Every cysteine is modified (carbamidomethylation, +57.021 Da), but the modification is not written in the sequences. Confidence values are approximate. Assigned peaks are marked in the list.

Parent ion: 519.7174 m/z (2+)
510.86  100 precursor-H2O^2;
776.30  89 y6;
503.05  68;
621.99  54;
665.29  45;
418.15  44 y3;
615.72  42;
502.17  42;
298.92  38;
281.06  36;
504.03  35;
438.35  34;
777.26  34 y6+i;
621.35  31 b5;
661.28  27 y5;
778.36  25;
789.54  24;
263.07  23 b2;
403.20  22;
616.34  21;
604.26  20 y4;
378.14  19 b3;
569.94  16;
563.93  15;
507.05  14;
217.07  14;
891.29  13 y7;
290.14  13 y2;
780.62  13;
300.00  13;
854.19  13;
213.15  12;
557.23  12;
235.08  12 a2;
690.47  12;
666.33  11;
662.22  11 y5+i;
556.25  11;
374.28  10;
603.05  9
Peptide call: FDDGWQDR (high)
Mods: none | Molecular formula: C45H59N13O16 | Theoretical neutral mass: 1037.4203 Da | Backbone bonds with an ion: 6 of 7 | Precursor neutral mass: 1037.420 Da

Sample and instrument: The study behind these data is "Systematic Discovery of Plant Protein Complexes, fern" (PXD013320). Species: Ceratopteris richardii. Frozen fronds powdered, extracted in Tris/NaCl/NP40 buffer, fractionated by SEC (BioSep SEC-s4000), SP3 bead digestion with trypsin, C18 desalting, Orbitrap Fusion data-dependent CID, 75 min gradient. Experimental condition: run type: fraction series; material: frond extract; extract: native extract, size exclusion chromatography. Peptides were generated by digestion with trypsin. Acquisition was done on Orbitrap Fusion. Expect fragment mass errors of up to 0.5 m/z.